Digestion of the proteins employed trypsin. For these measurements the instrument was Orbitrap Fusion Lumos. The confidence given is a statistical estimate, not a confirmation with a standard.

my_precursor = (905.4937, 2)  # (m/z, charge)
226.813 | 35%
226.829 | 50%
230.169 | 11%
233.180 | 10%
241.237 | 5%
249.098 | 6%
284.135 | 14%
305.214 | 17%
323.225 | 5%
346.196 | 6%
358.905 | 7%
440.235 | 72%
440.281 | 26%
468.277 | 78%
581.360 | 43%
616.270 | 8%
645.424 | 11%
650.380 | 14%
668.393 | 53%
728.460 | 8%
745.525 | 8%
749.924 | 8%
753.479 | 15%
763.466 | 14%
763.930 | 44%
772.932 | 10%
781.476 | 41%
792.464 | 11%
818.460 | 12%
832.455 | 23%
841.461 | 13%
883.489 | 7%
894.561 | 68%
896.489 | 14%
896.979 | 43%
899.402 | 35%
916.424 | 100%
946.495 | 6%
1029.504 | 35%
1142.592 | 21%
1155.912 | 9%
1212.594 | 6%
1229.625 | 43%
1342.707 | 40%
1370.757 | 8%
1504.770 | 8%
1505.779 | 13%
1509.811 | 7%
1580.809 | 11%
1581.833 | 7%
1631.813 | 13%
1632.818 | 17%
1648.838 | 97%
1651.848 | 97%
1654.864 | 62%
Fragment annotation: 284.135 [y2], 440.235 [y3], 916.424 [y7], 1029.504 [y8], 1142.592 [y9], 1229.625 [y10], 1342.707 [y11], 468.277 [b1], 581.360 [b2], 668.393 [b3], 781.476 [b4], 894.561 [b5], 1370.757 [b9], 763.930 [b10++], 832.455 [b11++], 899.402 [y7-NH3], 1212.594 [y10-NH3], 650.380 [b3-H2O], 763.466 [b4-H2O], 1509.811 [b10-NH3], 440.281 [a1], 753.479 [a4], 896.489 [precursor-H2O++], 896.979 [precursor-NH3++], 305.214 [cleaved tag]
ID: (tmtpro)-YLSLLPYTDRHQ 99%
Formula: C77[13C]7H129N19[15N]2O23; Mass error: -1.0 ppm; Cleavages seen: 8 of 11; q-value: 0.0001